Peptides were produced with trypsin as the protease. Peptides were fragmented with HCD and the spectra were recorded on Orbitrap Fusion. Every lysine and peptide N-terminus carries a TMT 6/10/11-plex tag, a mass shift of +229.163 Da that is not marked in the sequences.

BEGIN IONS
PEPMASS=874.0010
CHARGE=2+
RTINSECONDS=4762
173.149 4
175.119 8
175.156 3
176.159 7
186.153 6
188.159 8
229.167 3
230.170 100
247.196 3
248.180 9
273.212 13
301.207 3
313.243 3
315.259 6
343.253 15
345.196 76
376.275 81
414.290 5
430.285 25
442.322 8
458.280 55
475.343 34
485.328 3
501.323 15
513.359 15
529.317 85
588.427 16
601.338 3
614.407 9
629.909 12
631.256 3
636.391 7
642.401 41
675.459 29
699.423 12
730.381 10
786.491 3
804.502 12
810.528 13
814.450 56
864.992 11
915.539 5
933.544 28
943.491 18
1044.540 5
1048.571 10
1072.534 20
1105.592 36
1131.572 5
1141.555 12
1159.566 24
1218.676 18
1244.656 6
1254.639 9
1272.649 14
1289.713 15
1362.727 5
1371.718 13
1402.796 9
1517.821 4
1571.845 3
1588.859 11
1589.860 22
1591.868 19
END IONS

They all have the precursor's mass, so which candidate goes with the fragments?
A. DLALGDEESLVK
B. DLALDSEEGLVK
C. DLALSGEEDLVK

DLALGDEESLVK, option A.

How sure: high, 99%
Ion assignments:
ion	m/z
whole tag	230.170
b1	345.196
y1	376.275
a2	430.285
b2	458.280
y2	475.343
a3	501.323
b3	529.317
y3	588.427
a4	614.407
b4	642.401
y4	675.459
b5	699.423
y5-H2O	786.491
y5	804.502
b6	814.450
p-H2O++	864.992
y6-H2O	915.539
y6	933.544
b7	943.491
a8	1044.540
y7	1048.571
b8	1072.534
y8	1105.592
a9	1131.572
b9-H2O	1141.555
b9	1159.566
y9	1218.676
a10	1244.656
b10-H2O	1254.639
b10	1272.649
y10	1289.713
b11	1371.718
y11	1402.796